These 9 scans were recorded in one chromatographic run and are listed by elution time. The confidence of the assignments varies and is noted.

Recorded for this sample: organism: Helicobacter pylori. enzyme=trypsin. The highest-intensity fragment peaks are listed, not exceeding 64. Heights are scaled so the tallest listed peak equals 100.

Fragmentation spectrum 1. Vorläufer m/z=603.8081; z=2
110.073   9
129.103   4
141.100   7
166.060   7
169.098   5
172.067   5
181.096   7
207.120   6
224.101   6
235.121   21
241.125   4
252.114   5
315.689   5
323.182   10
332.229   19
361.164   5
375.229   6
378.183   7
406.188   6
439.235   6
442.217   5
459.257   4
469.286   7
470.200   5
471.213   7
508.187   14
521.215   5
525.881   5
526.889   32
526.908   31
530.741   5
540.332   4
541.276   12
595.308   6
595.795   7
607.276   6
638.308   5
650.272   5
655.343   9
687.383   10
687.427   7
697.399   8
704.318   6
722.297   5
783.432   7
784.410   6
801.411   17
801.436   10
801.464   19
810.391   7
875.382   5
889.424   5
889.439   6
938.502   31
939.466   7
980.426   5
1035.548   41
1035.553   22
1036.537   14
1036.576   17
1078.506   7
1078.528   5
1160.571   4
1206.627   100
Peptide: GNPHNFAHK[+57.0215]K [75%]; or something unlisted [25%]
Matched peaks: y8 (1035.548), y7 (938.502), y2 (332.229), y5 (687.383), y6 (801.436), Imm-H (110.073), y3 (469.286), b4 (406.188), precursor-NH3²⁺ (595.308), y6-NH3 (784.410), b6-NH3 (650.272), b8 (875.382), y1-H2O (129.103), a3 (241.125), y4 (540.332)

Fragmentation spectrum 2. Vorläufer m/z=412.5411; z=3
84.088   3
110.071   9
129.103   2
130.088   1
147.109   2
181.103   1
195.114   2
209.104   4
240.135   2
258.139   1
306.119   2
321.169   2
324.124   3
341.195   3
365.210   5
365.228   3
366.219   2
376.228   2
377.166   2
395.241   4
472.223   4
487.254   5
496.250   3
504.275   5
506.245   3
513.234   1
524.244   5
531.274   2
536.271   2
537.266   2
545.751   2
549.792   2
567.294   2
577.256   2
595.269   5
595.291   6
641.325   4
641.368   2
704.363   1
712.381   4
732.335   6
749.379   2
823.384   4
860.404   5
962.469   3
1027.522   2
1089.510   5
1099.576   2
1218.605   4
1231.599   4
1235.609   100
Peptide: HADSLAHQTQK [99%]
Matched peaks: precursor (1235.609), Imm-H (110.071), b7 (732.335), b6 (595.291), b8 (860.404), y4-NH3 (487.254), b5 (524.244), b10 (1089.510), y4 (504.275), y6 (712.381), y5 (641.325), b2 (209.104), b9-H2O²⁺ (472.223), b5-H2O (506.245), b3 (324.124), a5 (496.250), y9 (1027.522), y5²⁺ (321.169), y1-H2O (129.103), b3-H2O (306.119), y1-NH3 (130.088)

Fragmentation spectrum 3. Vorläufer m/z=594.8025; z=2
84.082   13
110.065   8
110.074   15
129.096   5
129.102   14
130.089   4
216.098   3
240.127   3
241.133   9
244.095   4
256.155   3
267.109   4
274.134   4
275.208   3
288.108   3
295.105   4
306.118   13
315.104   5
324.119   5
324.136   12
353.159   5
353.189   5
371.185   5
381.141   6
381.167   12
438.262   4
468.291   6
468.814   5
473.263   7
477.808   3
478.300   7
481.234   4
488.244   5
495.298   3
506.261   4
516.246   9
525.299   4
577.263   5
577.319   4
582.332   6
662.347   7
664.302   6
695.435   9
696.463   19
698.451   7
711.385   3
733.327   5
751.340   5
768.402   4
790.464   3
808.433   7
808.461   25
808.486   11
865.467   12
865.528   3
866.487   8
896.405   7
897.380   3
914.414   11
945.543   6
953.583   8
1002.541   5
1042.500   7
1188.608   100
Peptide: GE[+57.0215]HPSVSYKK [25%]; or [+57.0215]-GEHPSVSYKK [20%]; or GEH[+57.0215]PSVSYKK [10%]; or something unlisted [45%]
Matched peaks (first sequence): precursor (1188.608), y7 (808.461), Imm-H (110.074), y1-H2O (129.102), Imm-K-NH3 (84.082), b8 (914.414), b9 (1042.500), y8²⁺ (473.263), b8-H2O (896.405), b6 (664.302), b7-H2O (733.327), a3 (353.159), b7 (751.340), b2 (244.095), y4 (525.299), a2 (216.098), y2 (275.208)

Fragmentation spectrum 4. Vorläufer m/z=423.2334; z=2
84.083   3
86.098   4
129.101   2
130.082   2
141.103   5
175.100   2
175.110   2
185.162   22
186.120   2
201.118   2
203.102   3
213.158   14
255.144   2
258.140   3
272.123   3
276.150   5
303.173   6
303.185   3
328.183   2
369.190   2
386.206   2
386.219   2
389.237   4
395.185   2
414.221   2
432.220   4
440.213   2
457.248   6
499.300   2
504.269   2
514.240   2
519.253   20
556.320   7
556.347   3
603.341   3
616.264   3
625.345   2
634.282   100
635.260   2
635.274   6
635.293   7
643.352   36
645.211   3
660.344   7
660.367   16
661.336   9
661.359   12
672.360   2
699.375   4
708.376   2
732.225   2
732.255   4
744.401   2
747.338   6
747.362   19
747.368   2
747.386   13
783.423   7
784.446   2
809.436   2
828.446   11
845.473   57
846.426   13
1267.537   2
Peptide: [+57.0215]-KGVDIEK [30%]; or K[+57.0215]GVDIEK [5%]; or something unlisted [65%]
Matched peaks (first sequence): precursor (845.473), y6 (660.367), b4 (457.248), y2 (276.150), Imm-L/I (86.098), b6 (699.375), y3 (389.237), y5 (603.341), y2-H2O (258.140), y4 (504.269), b1 (186.120), b4-NH3 (440.213)

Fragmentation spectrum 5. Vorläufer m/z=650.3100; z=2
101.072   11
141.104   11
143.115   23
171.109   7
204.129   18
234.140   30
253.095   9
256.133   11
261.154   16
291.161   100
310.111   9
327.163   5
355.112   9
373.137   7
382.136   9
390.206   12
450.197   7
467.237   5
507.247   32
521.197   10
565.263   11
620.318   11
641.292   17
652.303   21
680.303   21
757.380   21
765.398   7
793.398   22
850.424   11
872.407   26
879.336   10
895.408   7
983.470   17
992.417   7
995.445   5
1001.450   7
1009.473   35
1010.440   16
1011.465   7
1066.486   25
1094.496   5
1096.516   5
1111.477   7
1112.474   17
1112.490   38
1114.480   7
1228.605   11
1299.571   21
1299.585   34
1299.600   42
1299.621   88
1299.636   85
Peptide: AVQEDHITDSK[+57.0215] [45%]; or AVQEDHITD[+57.0215]SK [20%]; or something unlisted [35%]
Matched peaks (first sequence): y2 (291.161), precursor (1299.621), y9-NH3 (1112.490), b9 (1009.473), y4 (507.247), y7 (872.407), b7 (793.398), a6 (652.303), y6 (757.380), b6 (680.303), Imm-Q (101.072), y9²⁺ (565.263), y5 (620.318), y10 (1228.605), int EDH (382.136), int QED (373.137), b9-NH3 (992.417), y8 (1001.450)

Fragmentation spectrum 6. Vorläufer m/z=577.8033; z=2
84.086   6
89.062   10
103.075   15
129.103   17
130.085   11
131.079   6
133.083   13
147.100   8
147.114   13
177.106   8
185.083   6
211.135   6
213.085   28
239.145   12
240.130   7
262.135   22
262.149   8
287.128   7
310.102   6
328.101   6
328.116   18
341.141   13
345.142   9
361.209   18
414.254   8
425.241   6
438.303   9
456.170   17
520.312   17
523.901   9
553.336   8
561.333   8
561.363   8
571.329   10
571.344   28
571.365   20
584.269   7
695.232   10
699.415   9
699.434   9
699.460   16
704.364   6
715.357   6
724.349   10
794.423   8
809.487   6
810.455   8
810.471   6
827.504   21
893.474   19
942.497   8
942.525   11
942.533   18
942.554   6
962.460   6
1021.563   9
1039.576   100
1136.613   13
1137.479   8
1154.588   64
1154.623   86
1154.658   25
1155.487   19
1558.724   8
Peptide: DPDQKPIVDK [99%]
Matched peaks: y9 (1039.576), b2 (213.085), y5 (571.344), y2 (262.135), y7 (827.504), b8 (893.474), y3 (361.209), b3 (328.116), b4 (456.170), y1-H2O (129.103), y1 (147.114), y8 (942.525), y1-NH3 (130.085), y6 (699.434), y9-H2O (1021.563), y5-H2O (553.336), y7²⁺ (414.254), b5 (584.269), y7-H2O (809.487), b3-H2O (310.102), int PIVD (425.241), y7-NH3 (810.471)

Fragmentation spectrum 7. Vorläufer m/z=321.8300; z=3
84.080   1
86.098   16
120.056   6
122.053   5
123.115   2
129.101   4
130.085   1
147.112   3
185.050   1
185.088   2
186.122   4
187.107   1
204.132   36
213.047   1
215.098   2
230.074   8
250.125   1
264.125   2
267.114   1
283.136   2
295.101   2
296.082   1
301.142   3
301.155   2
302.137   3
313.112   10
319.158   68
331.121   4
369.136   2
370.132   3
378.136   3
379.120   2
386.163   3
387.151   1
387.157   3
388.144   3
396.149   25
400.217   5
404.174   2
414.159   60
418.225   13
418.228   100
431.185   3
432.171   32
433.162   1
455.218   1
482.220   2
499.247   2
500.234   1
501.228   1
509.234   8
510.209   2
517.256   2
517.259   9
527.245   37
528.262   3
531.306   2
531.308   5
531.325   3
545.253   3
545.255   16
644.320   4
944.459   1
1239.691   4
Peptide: DNTTIVDGK via the M+1 peak [99%]
Matched peaks: y4 (418.228), y3 (319.158), b4-H2O (414.159), b5-H2O (527.245), y2 (204.132), b4 (432.171), b5 (545.255), Imm-L/I (86.098), b3-H2O (313.112), b2 (230.074), y5 (531.308), y4-H2O (400.217), y2-H2O (186.122), b6 (644.320), b3 (331.121), y1-H2O (129.101), y3-NH3 (302.137), y1 (147.112), y3-H2O (301.155), a4 (404.174), a5 (517.256), y2-NH3 (187.107), y1-NH3 (130.085), b2-NH3 (213.047), Imm-K-NH3 (84.080)

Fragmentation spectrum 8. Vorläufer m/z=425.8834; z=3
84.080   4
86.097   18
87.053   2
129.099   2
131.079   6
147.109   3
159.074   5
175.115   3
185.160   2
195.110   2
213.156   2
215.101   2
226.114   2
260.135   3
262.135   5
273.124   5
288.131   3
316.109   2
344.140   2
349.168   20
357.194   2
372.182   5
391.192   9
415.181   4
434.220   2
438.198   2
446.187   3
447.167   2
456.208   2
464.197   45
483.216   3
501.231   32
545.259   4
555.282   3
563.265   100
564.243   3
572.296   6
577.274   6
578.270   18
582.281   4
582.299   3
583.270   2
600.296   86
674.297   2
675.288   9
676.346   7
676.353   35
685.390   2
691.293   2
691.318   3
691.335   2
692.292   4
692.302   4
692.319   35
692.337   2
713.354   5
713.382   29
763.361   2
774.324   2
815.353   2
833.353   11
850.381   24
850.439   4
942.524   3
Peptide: [+57.0215]-KADEVIVDSDK [50%]; or KAD[+57.0215]EVIVDSDK [10%]; or K[+57.0215]ADEVIVDSDK [10%]; or something unlisted [30%]
Matched peaks (first sequence): y5 (563.265), b5 (600.296), y4 (464.197), y6 (676.353), b4 (501.231), b6 (713.382), y3 (349.168), Imm-L/I (86.097), y2 (262.135), b3 (372.182), y5-H2O (545.259), int ADEV (415.181), Imm-K-NH3 (84.080), b5-H2O (582.281), y4-H2O (446.187), b4-H2O (483.216), b5-NH3 (583.270), a6 (685.390), int VD (215.101), y4-NH3 (447.167), b6²⁺ (357.194)

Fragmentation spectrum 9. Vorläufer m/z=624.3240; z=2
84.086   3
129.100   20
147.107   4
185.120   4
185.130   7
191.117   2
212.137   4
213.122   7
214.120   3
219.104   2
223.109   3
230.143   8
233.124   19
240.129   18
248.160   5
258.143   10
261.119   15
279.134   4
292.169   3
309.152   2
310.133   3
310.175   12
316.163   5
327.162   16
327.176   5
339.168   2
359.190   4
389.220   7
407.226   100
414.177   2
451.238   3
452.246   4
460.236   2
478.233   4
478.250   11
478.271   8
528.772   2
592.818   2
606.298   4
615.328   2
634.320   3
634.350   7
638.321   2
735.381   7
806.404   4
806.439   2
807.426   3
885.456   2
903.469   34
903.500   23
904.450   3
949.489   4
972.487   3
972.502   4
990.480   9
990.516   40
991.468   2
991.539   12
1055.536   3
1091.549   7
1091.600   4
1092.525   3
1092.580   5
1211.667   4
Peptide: AVSSPATGITDTK [99%]
Matched peaks: y10 (990.516), y9 (903.469), b4-H2O (327.162), b3 (258.143), y7 (735.381), y6 (634.350), y2 (248.160), y7-H2O²⁺ (359.190), y9²⁺ (452.246), y10-H2O (972.502), precursor-H2O²⁺ (615.328), b10 (885.456), y8 (806.439)